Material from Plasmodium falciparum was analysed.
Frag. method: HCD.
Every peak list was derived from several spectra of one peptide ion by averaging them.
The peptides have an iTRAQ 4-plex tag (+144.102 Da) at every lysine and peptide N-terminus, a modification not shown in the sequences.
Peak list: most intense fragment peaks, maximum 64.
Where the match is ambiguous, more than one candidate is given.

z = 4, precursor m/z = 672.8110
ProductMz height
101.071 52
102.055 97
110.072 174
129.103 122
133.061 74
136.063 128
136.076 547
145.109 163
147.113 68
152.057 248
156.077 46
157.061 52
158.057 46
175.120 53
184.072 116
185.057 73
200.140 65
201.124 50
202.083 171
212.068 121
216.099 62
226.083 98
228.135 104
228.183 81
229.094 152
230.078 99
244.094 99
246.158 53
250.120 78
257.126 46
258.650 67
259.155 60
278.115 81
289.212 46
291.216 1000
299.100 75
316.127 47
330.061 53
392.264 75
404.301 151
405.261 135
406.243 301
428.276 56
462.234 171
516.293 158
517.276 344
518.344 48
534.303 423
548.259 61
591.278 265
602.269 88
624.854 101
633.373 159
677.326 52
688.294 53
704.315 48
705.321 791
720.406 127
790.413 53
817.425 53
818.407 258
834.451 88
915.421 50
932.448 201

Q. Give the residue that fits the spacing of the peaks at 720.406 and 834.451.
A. With a residue mass of 114.043, asparagine (N) matches the gap of 114.045.

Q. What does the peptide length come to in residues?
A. Residue count: 21.

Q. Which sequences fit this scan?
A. TSEENINYNSNNSNENSVQDK (prob. 99%)

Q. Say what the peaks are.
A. 291.22 (y1), 406.24 (y2), 534.30 (y3), 633.37 (y4), 720.41 (y5), 834.45 (y6), 246.16 (b1), 462.23 (b3), 591.28 (b4), 705.32 (b5), 818.41 (b6), 932.45 (b7), 516.29 (y3-H2O), 517.28 (y3-NH3), 258.65 (y3-H2O^2+), 817.43 (y6-NH3), 688.29 (b5-NH3), 915.42 (b7-NH3), 677.33 (a5), 790.41 (a6), 184.07 (internal NS-H2O), 200.14 (internal NI-CO), 202.08 (internal NS), 216.10 (internal EN-CO), 226.08 (internal EN-H2O), 228.14 (internal NI), 229.09 (internal NN), 244.09 (internal EN), 250.12 (internal NY-CO), 278.12 (internal NY), 316.13 (internal NSN), 101.07 (Q immonium), 102.06 (E immonium), 136.08 (Y immonium), 145.11 (whole tag)

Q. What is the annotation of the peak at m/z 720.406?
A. The annotation at m/z 720.406 is y5, which stands for the last 5 residues (SVQDK), charge 1+.

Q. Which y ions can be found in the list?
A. y1, y2, y3, y4, y5 and y6.